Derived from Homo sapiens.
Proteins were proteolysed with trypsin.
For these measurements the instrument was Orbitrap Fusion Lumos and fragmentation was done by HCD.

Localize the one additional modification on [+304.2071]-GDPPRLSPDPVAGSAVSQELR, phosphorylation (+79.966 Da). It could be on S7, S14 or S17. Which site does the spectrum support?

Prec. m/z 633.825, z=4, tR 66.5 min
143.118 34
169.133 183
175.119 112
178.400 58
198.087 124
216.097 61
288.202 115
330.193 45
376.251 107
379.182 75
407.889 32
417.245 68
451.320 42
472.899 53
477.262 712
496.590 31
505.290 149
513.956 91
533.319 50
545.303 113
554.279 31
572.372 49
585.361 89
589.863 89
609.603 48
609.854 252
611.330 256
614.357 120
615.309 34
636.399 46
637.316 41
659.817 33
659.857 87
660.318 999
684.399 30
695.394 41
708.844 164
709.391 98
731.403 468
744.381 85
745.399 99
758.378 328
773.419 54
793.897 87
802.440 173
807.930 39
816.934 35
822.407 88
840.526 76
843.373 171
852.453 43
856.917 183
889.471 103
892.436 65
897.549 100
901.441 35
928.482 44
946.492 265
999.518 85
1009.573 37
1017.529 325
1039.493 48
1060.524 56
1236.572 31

Result: site S7, [+304.2071]-GDPPRLS[+79.9663]PDPVAGSAVSQELR. There is a fit between b9++ at 660.318, b11++ at 758.378 and y10 at 1017.529 and S7, and none between b9++ at 660.318, b11++ at 758.378 and y10 at 1017.529 and S14. b9++ at 660.318, y6 at 731.403 and b11++ at 758.378 can be explained by S7 but not by S17.

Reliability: firm
Fragment annotation:
175.119	y1
198.087	internal-SQ-H2O
216.097	internal-SQ
288.202	y2
417.245	y3
477.262	b2
505.290	b7-H3PO4++
545.303	y4
554.279	b7++
611.330	b9-H3PO4++
615.309	y5-NH3
659.857	b10-H3PO4++
660.318	b9++
708.844	b10++
709.391	b11-H3PO4++
731.403	y6
758.378	b11++
773.419	b13-H3PO4++
793.897	b12++
802.440	y7
816.934	b14-H3PO4++
822.407	b13++
852.453	b15-H3PO4++
856.917	b14-H2O++
889.471	y8
892.436	b15-H2O++
901.441	b15++
928.482	y9-H2O
946.492	y9
999.518	y10-H2O
1009.573	b7-H3PO4
1017.529	y10